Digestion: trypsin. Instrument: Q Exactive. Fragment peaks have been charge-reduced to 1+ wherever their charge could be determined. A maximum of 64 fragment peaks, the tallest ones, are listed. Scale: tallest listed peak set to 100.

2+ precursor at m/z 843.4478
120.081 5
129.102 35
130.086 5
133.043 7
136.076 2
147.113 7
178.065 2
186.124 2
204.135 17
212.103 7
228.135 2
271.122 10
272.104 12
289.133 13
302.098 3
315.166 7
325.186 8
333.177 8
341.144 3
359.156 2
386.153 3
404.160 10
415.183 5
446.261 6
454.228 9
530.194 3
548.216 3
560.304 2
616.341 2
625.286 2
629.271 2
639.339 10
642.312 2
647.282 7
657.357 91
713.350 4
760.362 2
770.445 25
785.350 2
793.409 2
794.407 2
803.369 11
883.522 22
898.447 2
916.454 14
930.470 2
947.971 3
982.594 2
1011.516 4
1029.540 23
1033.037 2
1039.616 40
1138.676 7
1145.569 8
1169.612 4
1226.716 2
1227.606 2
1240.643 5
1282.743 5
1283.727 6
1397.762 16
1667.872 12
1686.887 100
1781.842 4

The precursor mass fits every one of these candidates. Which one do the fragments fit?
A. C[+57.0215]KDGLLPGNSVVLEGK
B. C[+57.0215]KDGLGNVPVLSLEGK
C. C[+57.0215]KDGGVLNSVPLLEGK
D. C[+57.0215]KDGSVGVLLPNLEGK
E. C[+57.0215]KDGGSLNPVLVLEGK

Selected: D, C[+57.0215]KDGSVGVLLPNLEGK.

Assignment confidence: near certain, 99%
Peak identities:
y1 +K 147.113
y2 +G 204.135
y3 +E 333.177
y4 +L 446.261
y5 +N 560.304
y6 +P 657.357
y7 +L 770.445
y8 +L 883.522
y9 +V 982.594
y10 +G 1039.616
y11 +V 1138.676
y13 +GS 1282.743
y14 +D 1397.762
b2 +C[+57.0215]K 289.133
b3 +D 404.160
b5 +GS 548.216
b6 +V 647.282
b8 +GV 803.369
b9 +L 916.454
b10 +L 1029.540
b12 +PN 1240.643
y1-18 129.102
y1-17 130.086
y2-18 186.124
y3-18 315.166
b2-18 271.122
b2-17 272.104
b3-18 386.153
b6-18 629.271
b9-18 898.447
a1 133.043
internal PN 212.103
internal NL 228.135
internal LPN 325.186
internal DGSV 359.156
internal PNLE 454.228